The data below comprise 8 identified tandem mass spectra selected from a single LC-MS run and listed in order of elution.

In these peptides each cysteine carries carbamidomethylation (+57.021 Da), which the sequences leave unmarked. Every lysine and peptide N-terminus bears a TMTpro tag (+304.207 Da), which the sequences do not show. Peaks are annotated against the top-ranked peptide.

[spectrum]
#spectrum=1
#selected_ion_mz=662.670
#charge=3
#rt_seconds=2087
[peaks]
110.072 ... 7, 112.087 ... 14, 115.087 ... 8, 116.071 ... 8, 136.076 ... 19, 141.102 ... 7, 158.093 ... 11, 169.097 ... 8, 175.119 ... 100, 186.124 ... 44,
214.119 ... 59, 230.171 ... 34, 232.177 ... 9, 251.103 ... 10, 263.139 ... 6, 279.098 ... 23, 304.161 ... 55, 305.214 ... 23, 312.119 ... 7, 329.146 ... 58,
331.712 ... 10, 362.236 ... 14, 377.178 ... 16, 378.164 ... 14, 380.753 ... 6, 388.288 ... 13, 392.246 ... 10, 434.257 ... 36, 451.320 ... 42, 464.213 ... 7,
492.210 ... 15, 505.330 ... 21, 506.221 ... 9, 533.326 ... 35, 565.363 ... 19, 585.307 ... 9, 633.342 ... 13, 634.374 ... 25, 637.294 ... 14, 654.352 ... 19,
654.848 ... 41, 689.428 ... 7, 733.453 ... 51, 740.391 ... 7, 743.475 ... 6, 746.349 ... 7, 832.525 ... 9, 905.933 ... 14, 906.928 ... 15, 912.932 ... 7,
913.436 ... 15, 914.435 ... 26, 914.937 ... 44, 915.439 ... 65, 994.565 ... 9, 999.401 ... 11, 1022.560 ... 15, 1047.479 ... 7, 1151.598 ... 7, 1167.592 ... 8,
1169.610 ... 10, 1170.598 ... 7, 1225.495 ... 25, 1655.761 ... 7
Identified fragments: 175.12 -> y1, 377.18 -> y3, 506.22 -> y4, 999.40 -> y8, 1225.50 -> y10, 392.25 -> b1, 505.33 -> b2, 380.75 -> b4++, 740.39 -> b10++, 158.09 -> y1-NH3, 743.48 -> b4-NH3, 112.09 -> imm(R-NH3), 136.08 -> imm(Y), 305.21 -> cleaved tag
Proposed sequence: SIVRPESYNEESDR as its M+1 isotope (secure, 99%)
Modifications: only the fixed ones
Monoisotopic mass: 1983.9822 Da
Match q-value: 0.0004
Observed mass: 1984.988 Da (M+1 peak)

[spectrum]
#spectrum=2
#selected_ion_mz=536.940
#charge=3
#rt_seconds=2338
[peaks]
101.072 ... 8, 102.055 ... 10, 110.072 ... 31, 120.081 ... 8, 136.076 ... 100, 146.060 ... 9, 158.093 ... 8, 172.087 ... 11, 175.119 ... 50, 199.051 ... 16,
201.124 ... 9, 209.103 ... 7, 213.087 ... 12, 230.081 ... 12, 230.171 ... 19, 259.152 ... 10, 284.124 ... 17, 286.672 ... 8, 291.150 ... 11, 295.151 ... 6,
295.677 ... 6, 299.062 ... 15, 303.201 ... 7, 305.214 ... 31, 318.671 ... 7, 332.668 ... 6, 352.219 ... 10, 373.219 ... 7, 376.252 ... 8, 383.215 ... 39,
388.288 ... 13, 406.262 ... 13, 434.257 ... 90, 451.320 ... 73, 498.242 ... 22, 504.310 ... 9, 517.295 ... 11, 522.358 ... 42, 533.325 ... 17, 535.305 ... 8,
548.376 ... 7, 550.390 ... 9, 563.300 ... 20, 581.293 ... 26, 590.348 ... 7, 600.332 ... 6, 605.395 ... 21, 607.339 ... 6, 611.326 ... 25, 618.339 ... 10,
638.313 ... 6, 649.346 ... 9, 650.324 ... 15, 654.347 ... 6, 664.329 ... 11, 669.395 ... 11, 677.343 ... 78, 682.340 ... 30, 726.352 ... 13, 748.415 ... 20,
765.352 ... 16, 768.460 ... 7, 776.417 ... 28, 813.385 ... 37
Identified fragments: 175.12 -> y1, 383.22 -> y3, 498.24 -> y4, 611.33 -> y5, 726.35 -> y6, 813.39 -> y7, 434.26 -> b1, 581.29 -> b2, 682.34 -> b3, 158.09 -> y1-NH3, 295.15 -> y2-NH3, 517.30 -> b2-CH4SO, 618.34 -> b3-CH4SO, 664.33 -> b3-H2O, 406.26 -> a1, 654.35 -> a3, 102.06 -> imm(E), 110.07 -> imm(H), 305.21 -> cleaved tag
Proposed sequence: EM(+15.99)TLSDIDAHR as its M+1 isotope (secure, 99%)
Modifications: oxidation on M2
Monoisotopic mass: 1606.7946 Da
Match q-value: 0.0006
Observed mass: 1607.798 Da (M+1 peak)

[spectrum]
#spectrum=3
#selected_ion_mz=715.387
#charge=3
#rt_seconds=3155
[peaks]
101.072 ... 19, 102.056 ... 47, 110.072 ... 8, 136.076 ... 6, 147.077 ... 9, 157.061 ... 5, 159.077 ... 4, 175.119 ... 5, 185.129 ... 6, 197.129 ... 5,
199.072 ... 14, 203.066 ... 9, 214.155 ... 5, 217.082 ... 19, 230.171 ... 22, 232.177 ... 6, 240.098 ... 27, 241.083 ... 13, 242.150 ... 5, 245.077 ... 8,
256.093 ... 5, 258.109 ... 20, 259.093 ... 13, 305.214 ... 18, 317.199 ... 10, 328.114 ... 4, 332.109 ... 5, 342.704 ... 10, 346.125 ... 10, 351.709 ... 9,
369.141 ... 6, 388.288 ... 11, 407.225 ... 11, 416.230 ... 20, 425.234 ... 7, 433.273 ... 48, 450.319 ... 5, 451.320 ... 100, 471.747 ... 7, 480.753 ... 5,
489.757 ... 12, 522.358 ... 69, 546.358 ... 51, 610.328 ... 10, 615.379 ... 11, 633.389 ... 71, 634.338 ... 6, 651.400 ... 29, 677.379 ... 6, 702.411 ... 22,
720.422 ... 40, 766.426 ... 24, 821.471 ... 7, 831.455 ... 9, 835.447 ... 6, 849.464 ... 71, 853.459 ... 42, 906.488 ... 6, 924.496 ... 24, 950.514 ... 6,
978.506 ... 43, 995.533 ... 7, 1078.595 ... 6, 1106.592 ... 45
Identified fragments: 451.32 -> y1, 522.36 -> y2, 651.40 -> y3, 766.43 -> y4, 853.46 -> y5, 924.50 -> y6, 433.27 -> b1, 546.36 -> b2, 633.39 -> b3, 720.42 -> b4, 849.46 -> b5, 978.51 -> b6, 317.20 -> y3-H2O++, 835.45 -> y5-H2O, 906.49 -> y6-H2O, 615.38 -> b3-H2O, 702.41 -> b4-H2O, 831.46 -> b5-H2O, 821.47 -> a5, 950.51 -> a6, 159.08 -> int(AS), 185.13 -> int(LA), 199.07 -> int(SE-H2O), 203.07 -> int(SD), 214.16 -> int(QL-CO), 217.08 -> int(SE), 240.10 -> int(EQ-H2O), 241.08 -> int(EE-H2O), 242.15 -> int(QL), 245.08 -> int(DE), 258.11 -> int(EQ), 259.09 -> int(EE), 328.11 -> int(SEE-H2O), 332.11 -> int(SDE), 346.13 -> int(SEE), 101.07 -> imm(Q), 102.06 -> imm(E), 305.21 -> cleaved tag
Proposed sequence: QLSSEEQLASDEAK as its M+1 isotope (secure, 99%)
Modifications: only the fixed ones
Monoisotopic mass: 2142.1301 Da
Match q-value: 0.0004
Observed mass: 2143.139 Da (M+1 peak)

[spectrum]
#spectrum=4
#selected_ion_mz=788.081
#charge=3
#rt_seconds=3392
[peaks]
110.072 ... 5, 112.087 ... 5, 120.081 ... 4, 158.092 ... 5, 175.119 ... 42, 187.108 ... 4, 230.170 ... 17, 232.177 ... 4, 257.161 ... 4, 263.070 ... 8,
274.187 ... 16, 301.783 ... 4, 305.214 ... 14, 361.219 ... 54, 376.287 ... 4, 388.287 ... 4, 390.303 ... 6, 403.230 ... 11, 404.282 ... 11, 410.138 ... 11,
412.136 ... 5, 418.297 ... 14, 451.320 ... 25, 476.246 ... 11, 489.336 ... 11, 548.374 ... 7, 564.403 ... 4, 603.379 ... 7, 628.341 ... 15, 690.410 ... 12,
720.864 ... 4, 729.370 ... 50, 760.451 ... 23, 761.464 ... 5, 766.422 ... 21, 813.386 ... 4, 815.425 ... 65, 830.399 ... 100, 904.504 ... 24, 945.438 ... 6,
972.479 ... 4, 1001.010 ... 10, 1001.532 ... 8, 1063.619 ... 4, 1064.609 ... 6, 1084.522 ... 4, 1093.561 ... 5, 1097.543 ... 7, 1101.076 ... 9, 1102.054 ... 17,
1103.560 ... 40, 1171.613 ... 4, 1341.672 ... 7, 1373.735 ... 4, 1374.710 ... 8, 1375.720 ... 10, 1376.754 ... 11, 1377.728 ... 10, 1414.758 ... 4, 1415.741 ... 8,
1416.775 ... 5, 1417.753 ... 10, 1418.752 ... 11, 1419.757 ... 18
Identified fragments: 175.12 -> y1, 274.19 -> y2, 361.22 -> y3, 476.25 -> y4, 830.40 -> y7, 729.37 -> y13++, 972.48 -> y18++, 418.30 -> b1, 489.34 -> b2, 603.38 -> b3, 690.41 -> b4, 904.50 -> b6, 766.42 -> b12++, 1001.01 -> b16++, 158.09 -> y1-NH3, 257.16 -> y2-NH3, 390.30 -> a1, 187.11 -> int(SV), 112.09 -> imm(R-NH3), 305.21 -> cleaved tag
Proposed sequence: LANSVDVGSLRDPQEDSVR as its M+1 isotope (secure, 99%)
Modifications: only the fixed ones
Monoisotopic mass: 2360.2257 Da
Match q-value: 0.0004
Observed mass: 2361.221 Da (M+1 peak)

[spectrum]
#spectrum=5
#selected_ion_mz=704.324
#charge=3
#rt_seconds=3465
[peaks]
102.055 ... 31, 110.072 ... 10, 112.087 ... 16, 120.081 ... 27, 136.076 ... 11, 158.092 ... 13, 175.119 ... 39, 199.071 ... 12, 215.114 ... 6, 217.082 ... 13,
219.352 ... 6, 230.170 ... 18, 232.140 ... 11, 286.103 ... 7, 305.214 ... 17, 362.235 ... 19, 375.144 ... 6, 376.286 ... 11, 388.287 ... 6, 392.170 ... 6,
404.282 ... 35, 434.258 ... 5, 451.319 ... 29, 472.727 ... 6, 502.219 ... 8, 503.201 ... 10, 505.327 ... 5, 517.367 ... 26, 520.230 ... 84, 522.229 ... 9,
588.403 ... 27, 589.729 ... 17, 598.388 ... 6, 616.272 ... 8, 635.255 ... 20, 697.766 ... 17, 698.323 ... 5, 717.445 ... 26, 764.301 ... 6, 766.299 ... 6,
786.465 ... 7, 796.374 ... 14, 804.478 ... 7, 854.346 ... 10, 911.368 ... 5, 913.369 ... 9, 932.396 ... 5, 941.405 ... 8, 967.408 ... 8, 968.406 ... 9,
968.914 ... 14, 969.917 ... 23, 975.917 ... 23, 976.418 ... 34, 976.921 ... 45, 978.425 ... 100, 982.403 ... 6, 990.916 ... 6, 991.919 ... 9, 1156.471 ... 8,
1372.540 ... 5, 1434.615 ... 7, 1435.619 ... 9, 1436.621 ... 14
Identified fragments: 175.12 -> y1, 232.14 -> y2, 392.17 -> y3, 520.23 -> y4, 635.26 -> y5, 764.30 -> y6, 911.37 -> y7, 982.40 -> y8, 1156.47 -> y10, 697.77 -> y12++, 854.35 -> y15++, 404.28 -> b1, 517.37 -> b2, 588.40 -> b3, 717.45 -> b4, 804.48 -> b5, 158.09 -> y1-NH3, 215.11 -> y2-NH3, 375.14 -> y3-NH3, 502.22 -> y4-H2O, 503.20 -> y4-NH3, 786.47 -> b5-H2O, 376.29 -> a1, 698.32 -> precursor-H2O+++, 199.07 -> int(ES-H2O), 217.08 -> int(ES), 102.06 -> imm(E), 112.09 -> imm(R-NH3), 120.08 -> imm(F), 305.21 -> cleaved tag
Proposed sequence: VLAESESSAFEDQCGR plus a sodium ion in place of a proton (+21.982 Da), site not determined (probable, 90%)
Observed mass: 2109.950 Da

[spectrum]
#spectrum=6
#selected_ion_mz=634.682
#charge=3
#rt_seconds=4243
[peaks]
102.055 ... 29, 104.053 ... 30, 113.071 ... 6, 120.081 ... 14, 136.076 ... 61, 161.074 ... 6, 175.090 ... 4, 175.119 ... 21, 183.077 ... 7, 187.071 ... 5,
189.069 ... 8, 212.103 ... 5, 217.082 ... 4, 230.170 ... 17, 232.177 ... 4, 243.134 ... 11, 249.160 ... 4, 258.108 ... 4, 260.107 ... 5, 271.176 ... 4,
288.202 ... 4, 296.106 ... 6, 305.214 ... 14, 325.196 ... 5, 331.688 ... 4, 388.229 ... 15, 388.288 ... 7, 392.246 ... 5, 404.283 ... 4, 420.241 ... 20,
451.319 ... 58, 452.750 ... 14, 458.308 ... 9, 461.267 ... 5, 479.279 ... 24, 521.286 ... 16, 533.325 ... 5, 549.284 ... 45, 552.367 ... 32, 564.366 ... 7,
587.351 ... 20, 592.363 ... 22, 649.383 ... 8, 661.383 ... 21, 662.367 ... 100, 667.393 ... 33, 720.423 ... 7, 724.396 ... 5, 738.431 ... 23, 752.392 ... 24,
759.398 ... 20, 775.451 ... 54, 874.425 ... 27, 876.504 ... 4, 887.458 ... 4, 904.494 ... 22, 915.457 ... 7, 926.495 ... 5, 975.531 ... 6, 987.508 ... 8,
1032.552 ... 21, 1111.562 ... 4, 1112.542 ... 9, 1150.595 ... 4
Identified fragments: 451.32 -> y1, 552.37 -> y2, 667.39 -> y3, 738.43 -> y4, 926.50 -> y6, 420.24 -> b1, 549.28 -> b2, 662.37 -> b3, 775.45 -> b4, 904.49 -> b5, 975.53 -> b6, 1032.55 -> b7, 649.38 -> y3-H2O, 325.20 -> y3-H2O++, 720.42 -> y4-H2O, 392.25 -> a1, 521.29 -> a2, 876.50 -> a5, 161.07 -> int(GM-CO), 187.07 -> int(AD), 189.07 -> int(GM), 217.08 -> int(DT), 243.13 -> int(EL), 258.11 -> int(EAG), 260.11 -> int(AGM), 102.06 -> imm(E), 104.05 -> imm(M), 305.21 -> cleaved tag
Proposed sequence: DELLEAGMADTK as its M+1 isotope (secure, 99%)
Modifications: only the fixed ones
Monoisotopic mass: 1900.0109 Da
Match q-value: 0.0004
Observed mass: 1901.024 Da (M+1 peak)

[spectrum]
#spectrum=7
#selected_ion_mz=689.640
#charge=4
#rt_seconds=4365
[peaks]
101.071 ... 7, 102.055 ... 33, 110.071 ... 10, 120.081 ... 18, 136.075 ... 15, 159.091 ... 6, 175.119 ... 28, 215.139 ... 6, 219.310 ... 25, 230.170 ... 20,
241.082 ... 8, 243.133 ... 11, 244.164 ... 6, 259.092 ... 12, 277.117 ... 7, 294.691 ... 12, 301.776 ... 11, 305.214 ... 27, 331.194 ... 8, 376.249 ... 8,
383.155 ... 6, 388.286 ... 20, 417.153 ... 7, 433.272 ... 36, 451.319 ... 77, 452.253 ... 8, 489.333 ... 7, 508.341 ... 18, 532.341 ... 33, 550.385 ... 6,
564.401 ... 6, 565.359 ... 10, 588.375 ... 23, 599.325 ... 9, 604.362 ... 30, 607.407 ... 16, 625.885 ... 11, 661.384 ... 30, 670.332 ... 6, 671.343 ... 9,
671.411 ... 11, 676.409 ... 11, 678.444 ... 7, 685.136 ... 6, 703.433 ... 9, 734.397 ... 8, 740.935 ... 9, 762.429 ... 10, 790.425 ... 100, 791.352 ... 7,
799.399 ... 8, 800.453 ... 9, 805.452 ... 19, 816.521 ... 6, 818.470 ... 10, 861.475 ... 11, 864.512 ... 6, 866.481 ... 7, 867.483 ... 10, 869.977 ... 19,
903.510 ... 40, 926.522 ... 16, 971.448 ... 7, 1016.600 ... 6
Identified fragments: 451.32 -> y1, 588.38 -> y2, 294.69 -> y2++, 818.47 -> y4, 625.89 -> y5++, 676.41 -> y6++, 740.94 -> y7++, 805.45 -> y8++, 869.98 -> y9++, 926.52 -> y10++, 433.27 -> b1, 532.34 -> b2, 661.38 -> b3, 790.43 -> b4, 903.51 -> b5, 1016.60 -> b6, 671.41 -> y3-H2O, 800.45 -> y4-H2O, 762.43 -> a4, 685.14 -> precursor-NH3++++, 215.14 -> int(EI-CO), 241.08 -> int(EE-H2O), 243.13 -> int(EI), 259.09 -> int(EE), 101.07 -> imm(Q), 102.06 -> imm(E), 110.07 -> imm(H), 305.21 -> cleaved tag
Proposed sequence: QVEEILEEETKETHK as its M+1 isotope (secure, 99%)
Modifications: only the fixed ones
Monoisotopic mass: 2753.5269 Da
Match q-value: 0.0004
Observed mass: 2754.531 Da (M+1 peak)

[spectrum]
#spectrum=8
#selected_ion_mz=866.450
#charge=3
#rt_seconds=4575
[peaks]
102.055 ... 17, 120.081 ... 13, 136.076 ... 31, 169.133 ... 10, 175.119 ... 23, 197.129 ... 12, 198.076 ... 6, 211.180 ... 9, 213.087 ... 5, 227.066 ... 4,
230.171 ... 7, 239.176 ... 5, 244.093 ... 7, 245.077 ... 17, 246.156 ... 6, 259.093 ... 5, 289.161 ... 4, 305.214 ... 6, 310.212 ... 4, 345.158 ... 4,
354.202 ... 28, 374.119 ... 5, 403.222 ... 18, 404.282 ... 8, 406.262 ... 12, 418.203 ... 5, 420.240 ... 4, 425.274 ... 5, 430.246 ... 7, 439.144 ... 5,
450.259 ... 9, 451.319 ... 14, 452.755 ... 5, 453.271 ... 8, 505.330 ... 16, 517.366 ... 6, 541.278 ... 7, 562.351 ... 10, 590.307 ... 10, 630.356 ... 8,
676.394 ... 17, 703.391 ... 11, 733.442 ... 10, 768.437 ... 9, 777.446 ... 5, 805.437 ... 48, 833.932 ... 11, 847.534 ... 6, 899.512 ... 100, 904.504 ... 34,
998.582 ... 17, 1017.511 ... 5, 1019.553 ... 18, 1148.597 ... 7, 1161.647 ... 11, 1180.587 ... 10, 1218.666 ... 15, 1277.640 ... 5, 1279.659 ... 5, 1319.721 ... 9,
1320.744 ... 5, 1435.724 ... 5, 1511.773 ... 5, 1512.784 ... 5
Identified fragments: 175.12 -> y1, 246.16 -> y2, 590.31 -> y5, 703.39 -> y6, 899.51 -> y8, 450.26 -> y8++, 998.58 -> y9, 1161.65 -> y10, 1218.67 -> y11, 1319.72 -> y12, 406.26 -> b1, 505.33 -> b2, 562.35 -> b3, 676.39 -> b4, 805.44 -> b5, 904.50 -> b6, 777.45 -> a5, 169.13 -> int(VP-CO), 197.13 -> int(VP), 227.07 -> int(DE-H2O), 244.09 -> int(NE), 245.08 -> int(DE), 259.09 -> int(EE), 310.21 -> int(PVI), 345.16 -> int(ICA), 374.12 -> int(DEE), 541.28 -> int(PVICA), 102.06 -> imm(E), 136.08 -> imm(Y), 305.21 -> cleaved tag
Proposed sequence: TVGNEVDEETGYVPVICAIAR as its M+1 isotope (secure, 99%)
Modifications: only the fixed ones
Monoisotopic mass: 2595.3175 Da
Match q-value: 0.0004
Observed mass: 2596.328 Da (M+1 peak)

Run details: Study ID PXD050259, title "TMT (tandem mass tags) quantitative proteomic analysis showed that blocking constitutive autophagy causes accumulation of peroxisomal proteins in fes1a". Taxonomy: Arabidopsis thaliana. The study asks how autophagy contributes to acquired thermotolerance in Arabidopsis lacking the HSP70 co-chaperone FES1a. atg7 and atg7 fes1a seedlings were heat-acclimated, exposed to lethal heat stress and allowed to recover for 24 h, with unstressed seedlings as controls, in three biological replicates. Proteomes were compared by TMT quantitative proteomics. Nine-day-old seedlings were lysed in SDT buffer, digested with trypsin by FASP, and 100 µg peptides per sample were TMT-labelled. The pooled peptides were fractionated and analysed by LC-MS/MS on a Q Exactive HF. Proteolytic enzyme: trypsin. Note that the data were acquired on Q Exactive HF with HCD fragmentation.